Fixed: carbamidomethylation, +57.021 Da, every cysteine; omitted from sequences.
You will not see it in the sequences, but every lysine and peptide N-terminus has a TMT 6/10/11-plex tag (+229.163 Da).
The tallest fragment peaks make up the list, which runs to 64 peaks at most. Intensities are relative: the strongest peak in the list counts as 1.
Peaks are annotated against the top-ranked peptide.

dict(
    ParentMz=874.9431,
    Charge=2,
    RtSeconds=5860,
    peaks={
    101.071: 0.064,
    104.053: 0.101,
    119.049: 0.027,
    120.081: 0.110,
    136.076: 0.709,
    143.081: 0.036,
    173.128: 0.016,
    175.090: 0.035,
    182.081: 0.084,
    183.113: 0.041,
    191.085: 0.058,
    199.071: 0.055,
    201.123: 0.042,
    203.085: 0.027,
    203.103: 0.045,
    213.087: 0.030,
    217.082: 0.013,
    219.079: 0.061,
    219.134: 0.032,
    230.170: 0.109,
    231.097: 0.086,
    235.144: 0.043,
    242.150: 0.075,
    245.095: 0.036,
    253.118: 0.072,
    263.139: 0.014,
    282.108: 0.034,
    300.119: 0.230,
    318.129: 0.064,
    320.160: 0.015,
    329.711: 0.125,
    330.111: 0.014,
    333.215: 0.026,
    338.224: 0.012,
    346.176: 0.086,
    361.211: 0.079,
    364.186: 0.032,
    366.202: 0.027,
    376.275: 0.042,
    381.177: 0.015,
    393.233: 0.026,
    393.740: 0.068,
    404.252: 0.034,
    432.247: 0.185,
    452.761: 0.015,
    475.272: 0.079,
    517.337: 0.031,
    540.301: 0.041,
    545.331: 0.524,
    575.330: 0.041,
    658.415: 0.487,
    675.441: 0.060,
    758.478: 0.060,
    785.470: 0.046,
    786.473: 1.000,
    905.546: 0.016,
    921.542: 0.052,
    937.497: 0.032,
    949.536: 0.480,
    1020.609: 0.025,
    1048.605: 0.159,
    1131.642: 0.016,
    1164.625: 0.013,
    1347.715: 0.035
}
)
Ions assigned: 182.081 is y1, 253.118 is y2, 361.211 is b1, 432.247 is b2, 545.331 is b3, 658.415 is b4, 786.473 is b5, 949.536 is b6, 1048.605 is b7, 1131.642 is b8-H2O, 1347.715 is b10-H2O, 333.215 is a1, 404.252 is a2, 517.337 is a3, 758.478 is a5, 921.542 is a6, 1020.609 is a7, 173.128 is int(VT-CO), 175.090 is int(MA-CO), 183.113 is int(VT-H2O), 191.085 is int(SM-CO), 199.071 is int(ES-H2O), 201.123 is int(VT), 203.085 is int(MA), 203.103 is int(TE-CO), 213.087 is int(TE-H2O), 217.082 is int(ES), 219.079 is int(SM), 231.097 is int(TE), 235.144 is int(YV-CO), 242.150 is int(LQ), 263.139 is int(YV), 300.119 is int(TES-H2O), 318.129 is int(TES), 346.176 is int(YVT-H2O), 364.186 is int(YVT), 101.071 is immonium Q, 104.053 is immonium M, 136.076 is immonium Y, 230.170 is tag ion
ID: MAILQYVTESMAY
Confidence: 0.99
Mods: only the fixed ones
Molecular formula: C76[13C]4H126N15[15N]O23S2
Explained intensity: 85%
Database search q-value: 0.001
Organism: Mus musculus
Specificity: one end was not made by the enzyme

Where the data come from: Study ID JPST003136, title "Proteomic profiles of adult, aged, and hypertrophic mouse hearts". Source species: Mus musculus. Experimental condition: strain: C57BL/6J; material: heart left ventricle. Proteins were cut into peptides with trypsin. Acquisition: HCD on Q Exactive.